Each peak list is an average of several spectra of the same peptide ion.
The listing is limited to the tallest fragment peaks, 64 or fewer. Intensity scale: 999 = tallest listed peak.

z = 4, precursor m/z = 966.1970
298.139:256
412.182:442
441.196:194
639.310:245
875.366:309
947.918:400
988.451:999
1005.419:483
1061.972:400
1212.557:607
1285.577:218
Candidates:
1. NFFDHVDIPAENINLLN(deam)GNAPDIDAEC(cam)RQYEEK | 60%
2. something else | 40%
Assignments:
298.139:256 = PAE internal
412.182:442 = PAEN internal
441.196:194 = PDID internal
639.310:245 = PAENIN internal
875.366:309 = b7
947.918:400 = y16++
988.451:999 = b8
1005.419:483 = y17++
1061.972:400 = y18++
1212.557:607 = y9
1285.577:218 = b11

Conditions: Biological source: Escherichia coli. Dissociation method: HCD.